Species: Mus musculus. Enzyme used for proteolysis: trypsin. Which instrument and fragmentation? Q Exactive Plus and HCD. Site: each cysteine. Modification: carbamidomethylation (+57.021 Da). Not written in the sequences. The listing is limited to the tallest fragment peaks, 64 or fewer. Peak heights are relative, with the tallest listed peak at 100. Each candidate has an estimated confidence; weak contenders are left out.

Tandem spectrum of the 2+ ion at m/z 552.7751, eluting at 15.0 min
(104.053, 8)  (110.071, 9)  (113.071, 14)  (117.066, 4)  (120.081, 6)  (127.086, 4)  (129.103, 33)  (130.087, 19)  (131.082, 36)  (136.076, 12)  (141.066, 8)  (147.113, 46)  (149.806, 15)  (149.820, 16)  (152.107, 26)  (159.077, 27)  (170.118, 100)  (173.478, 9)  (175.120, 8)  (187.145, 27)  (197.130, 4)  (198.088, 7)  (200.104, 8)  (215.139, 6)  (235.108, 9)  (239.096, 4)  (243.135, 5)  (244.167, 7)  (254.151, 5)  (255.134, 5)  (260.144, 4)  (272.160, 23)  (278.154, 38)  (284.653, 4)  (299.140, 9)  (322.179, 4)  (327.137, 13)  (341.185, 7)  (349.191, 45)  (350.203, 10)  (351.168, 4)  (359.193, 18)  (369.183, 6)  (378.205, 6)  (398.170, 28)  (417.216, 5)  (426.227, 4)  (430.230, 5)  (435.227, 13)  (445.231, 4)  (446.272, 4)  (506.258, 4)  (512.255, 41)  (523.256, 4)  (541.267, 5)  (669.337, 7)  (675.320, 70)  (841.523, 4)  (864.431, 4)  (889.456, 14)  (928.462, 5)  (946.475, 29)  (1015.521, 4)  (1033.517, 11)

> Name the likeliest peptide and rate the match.
1. ASGK(hib)YYAMK (very likely, 90%)

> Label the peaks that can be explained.
immonium M 104.053; y1-H2O 129.103; y1-NH3 130.087; a2 131.082; immonium Y 136.076; b2-H2O 141.066; y1 147.113; b2 159.077; b3-H2O 198.088; int(YA) 235.108; int(GK(hib)-CO) 244.167; y2-H2O 260.144; int(GK(hib)) 272.160; y2 278.154; int(YY-CO) 299.140; int(YY) 327.137; int(SGK(hib)-H2O) 341.185; y3 349.191; int(SGK(hib)) 359.193; int(K(hib)Y) 378.205; int(YYA) 398.170; b4 430.230; int(GK(hib)Y) 435.227; y6^2 445.231; y4 512.255; int(K(hib)YY) 541.267; y5 675.320; y6 889.456; y7 946.475

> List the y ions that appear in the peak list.
y1, y2, y3, y4, y5, y6 and y7.

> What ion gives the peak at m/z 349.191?
m/z 349.191 = y3; the last 3 residues (AMK), charge 1+.